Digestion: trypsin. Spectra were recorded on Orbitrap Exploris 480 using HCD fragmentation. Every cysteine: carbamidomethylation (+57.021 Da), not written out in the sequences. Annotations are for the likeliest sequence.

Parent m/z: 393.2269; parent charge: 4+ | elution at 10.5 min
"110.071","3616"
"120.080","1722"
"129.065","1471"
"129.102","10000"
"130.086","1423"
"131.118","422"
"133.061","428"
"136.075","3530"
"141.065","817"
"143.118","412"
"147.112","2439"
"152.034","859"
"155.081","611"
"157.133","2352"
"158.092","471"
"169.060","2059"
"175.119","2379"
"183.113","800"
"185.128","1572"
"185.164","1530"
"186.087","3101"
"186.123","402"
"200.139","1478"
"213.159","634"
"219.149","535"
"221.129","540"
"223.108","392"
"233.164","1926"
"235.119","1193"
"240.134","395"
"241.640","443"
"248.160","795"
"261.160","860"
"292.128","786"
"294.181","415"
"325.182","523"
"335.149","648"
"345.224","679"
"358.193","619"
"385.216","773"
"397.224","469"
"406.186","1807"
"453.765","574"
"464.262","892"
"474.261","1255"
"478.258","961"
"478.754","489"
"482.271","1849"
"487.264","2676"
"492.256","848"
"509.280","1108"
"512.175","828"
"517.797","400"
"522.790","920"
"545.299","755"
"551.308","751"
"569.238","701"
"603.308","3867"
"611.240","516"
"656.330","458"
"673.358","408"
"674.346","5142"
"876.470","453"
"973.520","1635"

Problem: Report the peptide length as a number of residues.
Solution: A total of 15 residues.

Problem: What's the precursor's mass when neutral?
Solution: With 1.00728 as the proton mass, (m/z − 1.00728) × 4 = 1568.878 Da.

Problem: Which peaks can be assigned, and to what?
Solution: imm. H = 110.071, y1-H2O = 129.102, y1-NH3 = 130.086, y1 = 147.112, a2 = 158.092, b2-NH3 = 169.060, b2 = 186.087, y4^2 = 241.640, y2 = 248.160, y9^3 = 325.182, y6-NH3^2 = 358.193, y3 = 385.216, y4-H2O = 464.262, y9-H2O^2 = 478.258, y9-NH3^2 = 478.754, y4 = 482.271, y9^2 = 487.264, PGSIH internal = 492.256, y10^2 = 551.308, y8 = 876.470, y9 = 973.520

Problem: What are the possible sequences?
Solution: GQVLAKPGSIHPHTK
Confidence: near certain, 99%

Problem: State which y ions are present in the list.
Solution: y1, y2, y3, y4, y8, y9 and y10.

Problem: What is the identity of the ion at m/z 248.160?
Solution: It is y2 at m/z 248.160: the last 2 residues (TK), charge 1+.